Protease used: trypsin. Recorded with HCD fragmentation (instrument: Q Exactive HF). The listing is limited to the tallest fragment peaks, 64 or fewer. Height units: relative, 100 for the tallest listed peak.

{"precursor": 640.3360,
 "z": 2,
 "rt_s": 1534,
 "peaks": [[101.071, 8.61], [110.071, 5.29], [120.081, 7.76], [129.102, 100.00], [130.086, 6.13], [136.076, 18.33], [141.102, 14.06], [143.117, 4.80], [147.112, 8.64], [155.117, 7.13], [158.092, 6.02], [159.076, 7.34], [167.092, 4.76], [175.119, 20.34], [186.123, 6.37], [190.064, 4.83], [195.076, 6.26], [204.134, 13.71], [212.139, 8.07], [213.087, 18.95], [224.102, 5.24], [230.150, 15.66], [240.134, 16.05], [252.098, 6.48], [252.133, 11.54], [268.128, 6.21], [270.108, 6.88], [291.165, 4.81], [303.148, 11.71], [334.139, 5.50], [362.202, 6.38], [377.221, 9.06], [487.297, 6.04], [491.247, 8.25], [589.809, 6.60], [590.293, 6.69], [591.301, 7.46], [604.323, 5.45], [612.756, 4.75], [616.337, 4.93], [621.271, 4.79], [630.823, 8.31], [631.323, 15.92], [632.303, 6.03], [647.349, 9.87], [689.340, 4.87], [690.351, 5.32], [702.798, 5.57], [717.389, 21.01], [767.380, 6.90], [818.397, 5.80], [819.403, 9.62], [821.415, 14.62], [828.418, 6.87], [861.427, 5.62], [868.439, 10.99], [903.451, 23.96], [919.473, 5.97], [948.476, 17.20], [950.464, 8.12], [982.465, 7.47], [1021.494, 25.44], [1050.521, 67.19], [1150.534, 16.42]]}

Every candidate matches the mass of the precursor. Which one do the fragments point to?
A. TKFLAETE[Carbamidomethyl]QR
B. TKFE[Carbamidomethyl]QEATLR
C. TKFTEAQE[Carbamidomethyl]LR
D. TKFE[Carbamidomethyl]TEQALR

Candidate D.

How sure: highly likely
Explained peaks: 101.07 imm Q; 120.08 imm F; 158.09 y1-NH3; 175.12 y1; 212.14 b2-H2O; 230.15 b2; 377.22 b3; 487.30 y4; 589.81 y9++; 616.34 y5; 631.32 precursor-H2O++; 717.39 y6; 903.45 y7; 1050.52 y8